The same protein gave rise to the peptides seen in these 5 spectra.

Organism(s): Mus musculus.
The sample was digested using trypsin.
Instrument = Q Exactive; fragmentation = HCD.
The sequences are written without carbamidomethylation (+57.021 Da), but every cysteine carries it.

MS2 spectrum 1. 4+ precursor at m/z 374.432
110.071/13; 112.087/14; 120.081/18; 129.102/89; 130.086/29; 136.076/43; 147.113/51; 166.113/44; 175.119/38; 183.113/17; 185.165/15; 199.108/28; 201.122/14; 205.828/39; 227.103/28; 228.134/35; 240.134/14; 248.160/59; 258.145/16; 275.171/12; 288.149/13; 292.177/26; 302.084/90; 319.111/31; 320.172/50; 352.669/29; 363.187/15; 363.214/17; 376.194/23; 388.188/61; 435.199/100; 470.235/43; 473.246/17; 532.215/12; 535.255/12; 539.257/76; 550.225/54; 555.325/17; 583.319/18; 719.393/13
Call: RYDDPEVQ(deam)KDTK (secure, 98%)
Annotated peaks:
- 147.11: y_1
- 248.16: y_2
- 363.19: y_3
- 719.39: y_6
- 473.25: y_8^2
- 320.17: b_2
- 435.20: b_3
- 550.23: b_4
- 129.10: y_1-18
- 130.09: y_1-17
- 532.22: b_4-18
- 292.18: a_2
- 112.09: R-17 immonium
- 136.08: Y immonium

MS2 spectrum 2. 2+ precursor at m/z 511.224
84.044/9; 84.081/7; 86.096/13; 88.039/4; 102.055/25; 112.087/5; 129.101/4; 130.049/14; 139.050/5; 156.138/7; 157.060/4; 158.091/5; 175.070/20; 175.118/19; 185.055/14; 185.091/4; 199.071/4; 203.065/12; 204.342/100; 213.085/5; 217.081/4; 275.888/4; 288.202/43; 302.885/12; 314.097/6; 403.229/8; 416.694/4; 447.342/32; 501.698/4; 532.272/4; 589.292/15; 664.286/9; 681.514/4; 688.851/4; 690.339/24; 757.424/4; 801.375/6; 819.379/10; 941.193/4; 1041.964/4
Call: DSETGEN(deam)IR (secure, 99%)
Annotated peaks:
- 175.12: y_1
- 288.20: y_2
- 403.23: y_3
- 532.27: y_4
- 589.29: y_5
- 690.34: y_6
- 819.38: y_7
- 203.07: b_2
- 158.09: y_1-17
- 801.38: y_7-18
- 185.06: b_2-18
- 314.10: b_3-18
- 88.04: a_1
- 175.07: a_2
- 199.07: int. SE-18
- 217.08: int. SE
- 84.04: E-18 immonium
- 86.10: L/I immonium
- 102.06: E immonium
- 112.09: R-17 immonium

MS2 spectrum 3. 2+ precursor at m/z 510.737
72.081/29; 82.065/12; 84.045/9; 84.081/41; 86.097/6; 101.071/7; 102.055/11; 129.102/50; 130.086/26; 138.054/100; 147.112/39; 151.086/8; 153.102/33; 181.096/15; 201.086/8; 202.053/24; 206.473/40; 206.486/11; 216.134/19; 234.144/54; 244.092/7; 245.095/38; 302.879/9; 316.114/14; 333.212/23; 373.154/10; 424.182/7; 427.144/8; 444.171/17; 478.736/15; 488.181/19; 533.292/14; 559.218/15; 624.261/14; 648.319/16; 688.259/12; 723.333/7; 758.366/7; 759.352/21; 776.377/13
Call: (+26)-AM(ox)QDAEVSK (probable, 90%)
Annotated peaks:
- 147.11: y_1
- 234.14: y_2
- 333.21: y_3
- 533.29: y_5
- 648.32: y_6
- 776.38: y_7
- 245.10: b_2
- 373.15: b_3
- 488.18: b_4
- 559.22: b_5
- 688.26: b_6
- 129.10: y_1-18
- 130.09: y_1-17
- 216.13: y_2-18
- 758.37: y_7-18
- 759.35: y_7-17
- 181.10: b_2-64
- 424.18: b_4-64
- 624.26: b_6-64
- 723.33: b_7-64
- 478.74: prec-64^2
- 201.09: int. AE
- 244.09: int. QD
- 316.11: int. DAE
- 444.17: int. QDAE
- 72.08: V immonium
- 84.05: E-18 immonium
- 84.08: K-17 immonium
- 101.07: Q immonium
- 102.06: E immonium

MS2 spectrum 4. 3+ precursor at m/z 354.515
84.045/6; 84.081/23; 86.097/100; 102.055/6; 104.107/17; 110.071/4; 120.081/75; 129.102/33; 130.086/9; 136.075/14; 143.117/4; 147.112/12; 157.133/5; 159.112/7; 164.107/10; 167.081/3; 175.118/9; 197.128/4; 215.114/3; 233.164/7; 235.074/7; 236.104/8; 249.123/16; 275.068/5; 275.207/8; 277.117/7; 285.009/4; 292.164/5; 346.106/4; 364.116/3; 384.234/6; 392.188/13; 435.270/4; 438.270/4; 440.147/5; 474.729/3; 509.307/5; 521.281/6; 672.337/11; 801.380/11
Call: LFEM(diox)AYKK (probable, 90%)
Annotated peaks:
- 147.11: y_1
- 275.21: y_2
- 438.27: y_3
- 509.31: y_4
- 672.34: y_5
- 801.38: y_6
- 474.73: y_7^2
- 129.10: y_1-18
- 130.09: y_1-17
- 392.19: y_6-18^2
- 233.16: a_2
- 235.07: int. M(diox)A
- 249.12: int. FE-28
- 277.12: int. FE
- 292.16: int. YK
- 346.11: int. EM(diox)A-18
- 364.12: int. EM(diox)A
- 440.15: int. FEM(diox)
- 84.05: E-18 immonium
- 84.08: K-17 immonium
- 86.10: L/I immonium
- 102.06: E immonium
- 120.08: F immonium
- 136.08: Y immonium

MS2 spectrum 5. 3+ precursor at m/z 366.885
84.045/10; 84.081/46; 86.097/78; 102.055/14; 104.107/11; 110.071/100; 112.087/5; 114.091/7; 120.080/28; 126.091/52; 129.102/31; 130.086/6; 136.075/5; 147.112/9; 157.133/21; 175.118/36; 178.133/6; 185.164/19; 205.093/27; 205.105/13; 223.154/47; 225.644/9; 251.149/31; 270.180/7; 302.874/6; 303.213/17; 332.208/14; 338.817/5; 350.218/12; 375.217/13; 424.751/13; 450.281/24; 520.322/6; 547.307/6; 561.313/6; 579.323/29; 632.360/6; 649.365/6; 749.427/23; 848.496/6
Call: HIVK(ac)EFKR (probable, 90%)
Annotated peaks:
- 175.12: y_1
- 303.21: y_2
- 450.28: y_3
- 225.64: y_3^2
- 579.32: y_4
- 749.43: y_5
- 375.22: y_5^2
- 848.50: y_6
- 424.75: y_6^2
- 251.15: b_2
- 350.22: b_3
- 520.32: b_4
- 649.37: b_5
- 561.31: y_4-18
- 332.21: b_3-18
- 223.15: a_2
- 270.18: int. VK(ac)
- 84.05: E-18 immonium
- 84.08: K-17 immonium
- 86.10: L/I immonium
- 102.06: E immonium
- 110.07: H immonium
- 112.09: R-17 immonium
- 120.08: F immonium
- 126.09: K(ac)-17 immonium

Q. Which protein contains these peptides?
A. Stress-70 protein, mitochondrial (Hspa9, P38647).

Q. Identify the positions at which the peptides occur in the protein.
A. RYDDPEVQKDTK (127-138), HIVKEFKR (285-292), AMQDAEVSK (369-377), DSETGENIR (626-634), LFEMAYKK (647-654).

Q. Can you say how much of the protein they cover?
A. 46 of 679 residues (7%).